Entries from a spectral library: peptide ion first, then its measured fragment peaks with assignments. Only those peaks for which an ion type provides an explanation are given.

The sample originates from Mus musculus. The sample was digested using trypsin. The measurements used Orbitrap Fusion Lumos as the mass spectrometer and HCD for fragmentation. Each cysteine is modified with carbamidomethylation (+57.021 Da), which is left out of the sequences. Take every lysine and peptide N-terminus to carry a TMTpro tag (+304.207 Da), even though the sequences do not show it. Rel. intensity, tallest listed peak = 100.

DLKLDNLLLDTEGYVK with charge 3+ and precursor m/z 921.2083
(451.320 100) (y1)
(305.215 53) (whole tag)
(710.938 50) (b7++)
(550.390 47) (y2)
(767.479 45) (b8++)
(770.475 37) (y4)
(654.397 37) (b6++)
(597.374 27) (b5++)
(881.527 25) (b10++)
(505.332 24) (a2)
(420.242 19) (b1)
(713.454 15) (y3)
(1000.563 15) (y6)
(1228.673 15) (y8)
(899.523 10) (y5)
(483.317 9) (b3++)
(136.076 8) (immonium Y)
(1115.593 8) (y7)
How sure: firm

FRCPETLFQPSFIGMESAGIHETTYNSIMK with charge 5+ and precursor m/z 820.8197
(582.361 100) (y2)
(451.320 67) (y1)
(120.081 32) (immonium F)
(110.071 17) (immonium H)
(1230.612 16) (b19++)
(136.076 13) (immonium Y)
(1287.155 12) (b20++)
(305.214 11) (whole tag)
(964.508 9) (b13++)
(104.053 8) (immonium M)
(904.118 7) (b21+++)
(695.444 7) (y3)
(980.817 6) (b23+++)
(291.684 6) (y2++)
(258.091 6) (int. CP)
(101.071 5) (immonium Q)
(167.081 5) (int. PS-H2O)
(782.481 5) (y4)
(387.133 5) (int. CPE)
(1123.062 5) (b16++)
(276.134 4) (int. FQ)
(185.092 4) (int. PS)
(947.132 4) (b22+++)
(1058.530 4) (b15++)
(332.160 4) (int. PSF)
(1106.870 3) (b26+++)
(157.097 3) (int. PS-CO)
(488.180 3) (int. CPET)
(328.151 3) (int. PET)
(993.013 3) (b14++)
(865.475 3) (b4)
How sure: firm